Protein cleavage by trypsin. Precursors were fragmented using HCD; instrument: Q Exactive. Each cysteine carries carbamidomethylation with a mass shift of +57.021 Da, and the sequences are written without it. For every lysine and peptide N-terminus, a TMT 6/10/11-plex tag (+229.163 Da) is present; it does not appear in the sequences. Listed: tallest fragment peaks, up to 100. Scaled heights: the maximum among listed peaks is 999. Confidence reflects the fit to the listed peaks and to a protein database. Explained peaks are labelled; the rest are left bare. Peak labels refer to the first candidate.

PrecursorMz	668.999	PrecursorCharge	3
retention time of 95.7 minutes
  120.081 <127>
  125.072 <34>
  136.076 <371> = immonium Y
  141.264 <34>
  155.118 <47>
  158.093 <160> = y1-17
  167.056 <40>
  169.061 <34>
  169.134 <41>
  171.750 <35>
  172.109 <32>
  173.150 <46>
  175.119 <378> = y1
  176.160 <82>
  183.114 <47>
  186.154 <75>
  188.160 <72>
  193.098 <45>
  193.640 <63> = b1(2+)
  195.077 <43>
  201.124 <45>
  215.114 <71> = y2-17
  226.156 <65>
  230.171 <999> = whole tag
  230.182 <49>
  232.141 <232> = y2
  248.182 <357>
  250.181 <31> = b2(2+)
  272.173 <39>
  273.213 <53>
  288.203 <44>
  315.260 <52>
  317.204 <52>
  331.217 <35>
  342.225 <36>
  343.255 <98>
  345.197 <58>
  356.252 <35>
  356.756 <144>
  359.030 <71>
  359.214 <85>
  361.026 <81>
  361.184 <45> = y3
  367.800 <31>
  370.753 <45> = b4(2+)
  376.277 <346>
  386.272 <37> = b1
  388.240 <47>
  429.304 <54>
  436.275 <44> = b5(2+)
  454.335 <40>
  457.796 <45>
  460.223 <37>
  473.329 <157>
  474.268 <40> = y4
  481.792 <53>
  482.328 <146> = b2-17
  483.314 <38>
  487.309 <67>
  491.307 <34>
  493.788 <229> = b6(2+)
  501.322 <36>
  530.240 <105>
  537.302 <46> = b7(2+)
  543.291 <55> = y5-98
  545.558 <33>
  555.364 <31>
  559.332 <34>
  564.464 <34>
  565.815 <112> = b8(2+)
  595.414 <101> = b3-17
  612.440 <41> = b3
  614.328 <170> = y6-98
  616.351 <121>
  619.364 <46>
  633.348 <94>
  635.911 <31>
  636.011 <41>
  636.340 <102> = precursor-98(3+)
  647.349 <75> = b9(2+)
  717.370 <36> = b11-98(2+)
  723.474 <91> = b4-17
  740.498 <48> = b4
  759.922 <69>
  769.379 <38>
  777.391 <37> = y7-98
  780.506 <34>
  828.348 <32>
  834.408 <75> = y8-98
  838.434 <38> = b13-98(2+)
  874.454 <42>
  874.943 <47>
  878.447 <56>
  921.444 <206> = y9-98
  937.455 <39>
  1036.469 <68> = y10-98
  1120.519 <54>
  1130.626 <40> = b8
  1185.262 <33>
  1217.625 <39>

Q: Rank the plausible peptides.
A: RLLQMDSGYAS(+79.97)IEGR (0.99)

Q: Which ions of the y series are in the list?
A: y1, y2, y3 and y4.

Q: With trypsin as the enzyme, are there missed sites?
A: 1 missed, following R1.

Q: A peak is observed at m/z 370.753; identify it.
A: What appears at m/z 370.753 is b4(2+), namely the first 4 residues (RLLQ), charge 2+.

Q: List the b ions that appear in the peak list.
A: b1, b2, b3, b4, b5, b6, b7, b8 and b9.